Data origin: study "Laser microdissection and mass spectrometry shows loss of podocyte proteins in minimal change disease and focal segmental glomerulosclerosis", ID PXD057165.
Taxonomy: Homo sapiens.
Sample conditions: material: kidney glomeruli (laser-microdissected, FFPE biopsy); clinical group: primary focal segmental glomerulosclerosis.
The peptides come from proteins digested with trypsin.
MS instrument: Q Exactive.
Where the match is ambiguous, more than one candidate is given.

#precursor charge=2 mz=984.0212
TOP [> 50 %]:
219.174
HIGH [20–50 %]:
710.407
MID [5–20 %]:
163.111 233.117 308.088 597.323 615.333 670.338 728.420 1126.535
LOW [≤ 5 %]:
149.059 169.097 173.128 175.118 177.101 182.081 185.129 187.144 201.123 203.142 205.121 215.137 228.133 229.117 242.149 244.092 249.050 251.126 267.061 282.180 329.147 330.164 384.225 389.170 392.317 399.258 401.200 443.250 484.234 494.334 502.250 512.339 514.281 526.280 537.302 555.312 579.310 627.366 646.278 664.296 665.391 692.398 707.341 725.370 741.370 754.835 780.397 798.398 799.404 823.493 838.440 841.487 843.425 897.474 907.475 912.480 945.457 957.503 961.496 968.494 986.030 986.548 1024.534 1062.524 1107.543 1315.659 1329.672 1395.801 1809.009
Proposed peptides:
1. TDIATLLIPAITTADAGFY - 0.99
Formula: C91H143N19O29 | Intensity explained: 30% | Organism: Homo sapiens | Peptide ends: one end was not made by the enzyme | Order not shown by the fragments: T1-I3, P9-A14, D15-G17
Peak assignments:
182.081 → y1
244.092 → internal DAG
282.180 → internal IPA
329.147 → y2
330.164 → b3
399.258 → internal IATL
401.200 → b4
484.234 → b5-H2O
502.250 → b5
555.312 → internal PAITTA
597.323 → b6-H2O
615.333 → b6
710.407 → b7-H2O
728.420 → b7
823.493 → b8-H2O
841.487 → b8
1126.535 → y11
1395.801 → b14